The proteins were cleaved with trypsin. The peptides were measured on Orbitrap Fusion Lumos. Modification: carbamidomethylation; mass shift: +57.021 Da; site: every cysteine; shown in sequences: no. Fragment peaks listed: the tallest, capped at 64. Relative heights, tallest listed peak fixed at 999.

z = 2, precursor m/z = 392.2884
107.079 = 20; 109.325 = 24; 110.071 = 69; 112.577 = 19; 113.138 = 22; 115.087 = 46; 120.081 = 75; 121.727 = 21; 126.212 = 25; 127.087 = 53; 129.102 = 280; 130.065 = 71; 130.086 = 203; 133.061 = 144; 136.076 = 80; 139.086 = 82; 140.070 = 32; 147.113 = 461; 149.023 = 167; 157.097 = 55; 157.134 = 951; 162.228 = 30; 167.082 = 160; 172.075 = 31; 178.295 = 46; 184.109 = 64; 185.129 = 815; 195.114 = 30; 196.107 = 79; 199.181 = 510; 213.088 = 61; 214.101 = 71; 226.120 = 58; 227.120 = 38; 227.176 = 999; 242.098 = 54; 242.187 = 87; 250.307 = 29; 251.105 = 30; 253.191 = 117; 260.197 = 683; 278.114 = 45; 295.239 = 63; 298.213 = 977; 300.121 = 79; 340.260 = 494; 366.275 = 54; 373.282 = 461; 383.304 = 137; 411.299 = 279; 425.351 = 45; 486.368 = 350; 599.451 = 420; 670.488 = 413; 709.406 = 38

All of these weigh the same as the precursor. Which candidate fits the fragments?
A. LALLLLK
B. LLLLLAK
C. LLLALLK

A; LALLLLK.

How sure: 0.99
Fragment matches: y1 = 147.113, y2 = 260.197, y3 = 373.282, y4 = 486.368, y5 = 599.451, y6 = 670.488, b2 = 185.129, b3 = 298.213, b4 = 411.299, y1-H2O = 129.102, y1-NH3 = 130.086, y2-H2O = 242.187, a2 = 157.134, a4 = 383.304, int(LL-CO) = 199.181, int(LL) = 227.176, int(LLL) = 340.260